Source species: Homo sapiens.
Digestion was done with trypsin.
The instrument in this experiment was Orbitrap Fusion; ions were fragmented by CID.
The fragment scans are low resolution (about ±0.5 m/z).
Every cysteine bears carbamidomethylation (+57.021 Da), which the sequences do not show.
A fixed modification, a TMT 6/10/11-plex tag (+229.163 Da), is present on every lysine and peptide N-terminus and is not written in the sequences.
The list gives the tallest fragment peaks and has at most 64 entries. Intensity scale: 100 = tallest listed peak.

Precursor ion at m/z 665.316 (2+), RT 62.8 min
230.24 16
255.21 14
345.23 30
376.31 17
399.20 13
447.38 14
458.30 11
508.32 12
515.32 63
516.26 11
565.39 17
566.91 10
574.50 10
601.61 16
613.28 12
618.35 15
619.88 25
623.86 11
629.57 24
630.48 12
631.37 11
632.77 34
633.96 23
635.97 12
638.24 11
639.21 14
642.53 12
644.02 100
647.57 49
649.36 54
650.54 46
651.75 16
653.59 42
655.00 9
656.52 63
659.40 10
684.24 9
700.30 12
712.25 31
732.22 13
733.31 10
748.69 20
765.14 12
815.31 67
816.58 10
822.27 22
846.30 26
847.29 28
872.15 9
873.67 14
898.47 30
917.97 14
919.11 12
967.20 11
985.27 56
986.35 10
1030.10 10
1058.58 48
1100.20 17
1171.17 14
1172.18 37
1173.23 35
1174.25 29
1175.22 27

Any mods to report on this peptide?
Negative.

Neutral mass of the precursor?
Neutral mass = 2 × (m/z − 1.00728) = 1328.617 Da.

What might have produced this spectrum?
1) DYGFWCPR (0.99)

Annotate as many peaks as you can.
- y2-NH3, 255.21
- b1, 345.23
- b2, 508.32
- b3, 565.39
- y4, 618.35
- p-H2O++, 656.52
- b4, 712.25
- y5, 765.14
- y6, 822.27
- b5, 898.47
- y7, 985.27
- y7 iso1, 986.35
- b6, 1058.58

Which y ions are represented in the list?
y4, y5, y6 and y7.

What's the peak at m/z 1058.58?
Peak at m/z 1058.58, assigned b6: the first 6 residues (DYGFWC), charge 1+.

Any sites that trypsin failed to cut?
The peptide contains none.

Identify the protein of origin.
Frizzled-3 (FZD3, Q9NPG1), residues 160 to 167.